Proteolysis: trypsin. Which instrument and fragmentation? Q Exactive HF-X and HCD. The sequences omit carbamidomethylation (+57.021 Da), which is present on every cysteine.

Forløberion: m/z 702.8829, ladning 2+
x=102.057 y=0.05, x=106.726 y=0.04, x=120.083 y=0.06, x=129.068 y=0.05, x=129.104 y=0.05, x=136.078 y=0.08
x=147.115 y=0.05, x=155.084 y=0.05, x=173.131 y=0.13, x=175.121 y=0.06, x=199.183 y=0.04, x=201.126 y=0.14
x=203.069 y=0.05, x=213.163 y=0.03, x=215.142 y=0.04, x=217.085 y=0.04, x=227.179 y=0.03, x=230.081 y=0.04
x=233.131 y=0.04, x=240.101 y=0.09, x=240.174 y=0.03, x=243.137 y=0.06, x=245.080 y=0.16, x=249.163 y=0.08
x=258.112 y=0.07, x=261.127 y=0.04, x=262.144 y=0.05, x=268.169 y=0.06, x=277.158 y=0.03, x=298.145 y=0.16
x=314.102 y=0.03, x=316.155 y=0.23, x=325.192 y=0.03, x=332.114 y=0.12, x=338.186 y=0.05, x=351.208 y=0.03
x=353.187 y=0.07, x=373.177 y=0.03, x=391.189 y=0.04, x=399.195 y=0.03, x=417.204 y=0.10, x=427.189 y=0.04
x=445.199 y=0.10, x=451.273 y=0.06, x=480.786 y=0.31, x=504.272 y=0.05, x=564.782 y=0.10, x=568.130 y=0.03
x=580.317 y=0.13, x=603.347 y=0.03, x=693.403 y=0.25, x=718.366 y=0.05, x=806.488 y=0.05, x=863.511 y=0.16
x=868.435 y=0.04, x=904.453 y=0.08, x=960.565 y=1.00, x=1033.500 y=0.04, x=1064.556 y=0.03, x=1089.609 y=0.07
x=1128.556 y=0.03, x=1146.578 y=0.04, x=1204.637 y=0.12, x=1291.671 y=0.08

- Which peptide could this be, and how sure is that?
  LSDEPGIIEIYR (confidence 99%)

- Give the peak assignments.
  y8 = 960.565; y8++ = 480.786; y5 = 693.403; b3 = 316.155; b3-H2O = 298.145; int. DE = 245.080; y7 = 863.511; b2 = 201.126; y4 = 580.317; a2 = 173.131; int. SDE = 332.114; y10 = 1204.637; a4 = 417.204; b4 = 445.199; imm Y = 136.078; int. IY-CO = 249.163; y11 = 1291.671; y9 = 1089.609; int. IE = 243.137; y3 = 451.273; y1 = 175.121; int. PGI = 268.169; int. SD = 203.069; imm E = 102.057; y2 = 338.186; y6 = 806.488; int. PG = 155.084; int. DE-CO = 217.085; int. IE-CO = 215.142; int. II-CO = 199.183; b4-H2O = 427.189; int. IY = 277.158; int. II = 227.179; int. SDE-H2O = 314.102
Likely co-fragmented peptide: EQLEWDVIEDK/2 at m/z 702.35, with y1 = 147.115; b2 = 258.112; y2 = 262.144; y3 = 391.189; y4 = 504.272; y5 = 603.347; y7 = 904.453; y8 = 1033.500; y9 = 1146.578